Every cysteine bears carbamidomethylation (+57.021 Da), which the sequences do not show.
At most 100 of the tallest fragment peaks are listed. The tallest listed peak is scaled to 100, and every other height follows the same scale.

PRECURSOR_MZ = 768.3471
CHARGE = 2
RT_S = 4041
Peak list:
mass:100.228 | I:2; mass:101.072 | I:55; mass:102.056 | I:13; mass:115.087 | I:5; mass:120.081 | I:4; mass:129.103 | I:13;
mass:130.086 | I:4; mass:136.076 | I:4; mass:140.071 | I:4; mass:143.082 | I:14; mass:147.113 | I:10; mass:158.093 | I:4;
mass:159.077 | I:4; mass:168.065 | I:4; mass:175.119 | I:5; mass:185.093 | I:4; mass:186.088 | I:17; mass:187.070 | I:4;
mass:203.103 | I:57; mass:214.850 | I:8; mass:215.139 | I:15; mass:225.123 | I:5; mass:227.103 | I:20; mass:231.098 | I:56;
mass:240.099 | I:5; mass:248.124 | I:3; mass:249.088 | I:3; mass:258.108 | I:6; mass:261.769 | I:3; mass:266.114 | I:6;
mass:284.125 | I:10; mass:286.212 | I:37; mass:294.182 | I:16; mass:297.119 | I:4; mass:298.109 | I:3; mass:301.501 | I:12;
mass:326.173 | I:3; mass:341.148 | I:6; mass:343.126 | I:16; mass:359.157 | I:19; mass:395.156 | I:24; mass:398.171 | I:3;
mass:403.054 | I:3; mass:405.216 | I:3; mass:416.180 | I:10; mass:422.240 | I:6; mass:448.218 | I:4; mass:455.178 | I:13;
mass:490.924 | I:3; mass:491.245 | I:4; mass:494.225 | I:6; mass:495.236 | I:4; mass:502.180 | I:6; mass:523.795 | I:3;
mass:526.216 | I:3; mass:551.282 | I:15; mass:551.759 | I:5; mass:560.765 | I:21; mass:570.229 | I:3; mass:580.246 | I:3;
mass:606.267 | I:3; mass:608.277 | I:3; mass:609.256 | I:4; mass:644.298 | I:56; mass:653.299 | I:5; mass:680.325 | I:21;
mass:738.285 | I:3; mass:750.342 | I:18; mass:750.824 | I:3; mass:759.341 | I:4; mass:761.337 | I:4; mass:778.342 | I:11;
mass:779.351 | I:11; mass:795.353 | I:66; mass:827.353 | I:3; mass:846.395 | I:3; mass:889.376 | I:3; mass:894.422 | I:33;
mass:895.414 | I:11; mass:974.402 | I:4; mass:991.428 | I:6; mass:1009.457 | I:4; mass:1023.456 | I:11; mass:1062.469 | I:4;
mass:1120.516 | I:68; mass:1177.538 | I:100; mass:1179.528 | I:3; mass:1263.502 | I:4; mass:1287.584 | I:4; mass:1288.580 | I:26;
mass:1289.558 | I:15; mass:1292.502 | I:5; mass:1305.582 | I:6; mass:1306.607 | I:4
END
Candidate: TEQGPQ[Deamidated]VDEEQFK
ID confidence: confident, 99%
Chemical formula: C65H98N16O27
Theoretical neutral mass: 1534.6787 Da
Precursor error: +0.6 ppm
Matched intensity: 67%
Residues whose order the peaks leave open: T1-E2
Peak identities:
1177.538	y10
1120.516	y9
795.353	y6
203.103	a2
644.298	y11-H2O++
231.098	b2
101.072	Q immonium
894.422	y7
1288.580	y11-NH3
680.325	y5
560.765	y9++
227.103	int. PQ[Deamidated]
359.157	b3
186.088	int. QG
294.182	y2
551.282	y4
102.056	E immonium
129.103	y1-H2O
1023.456	y8
147.113	y1
416.180	b4
284.125	int. GPQ[Deamidated]
341.148	b3-H2O
422.240	y3
502.180	int. DEEQ
258.108	int. EQ
653.299	y11++
240.099	int. EQ-H2O
551.759	y9-H2O++
120.081	F immonium
1287.584	y11-H2O
759.341	prec-H2O++
158.093	int. QG-CO
130.086	y1-NH3
326.173	int. PQ[Deamidated]V
405.216	y3-NH3
398.171	b4-H2O

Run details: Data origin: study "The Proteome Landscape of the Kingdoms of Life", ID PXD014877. Sample details: organism: Gallus gallus; fraction: high-pH fraction 7. Cleaved with trypsin. Instrument: Q Exactive (fragmentation by HCD).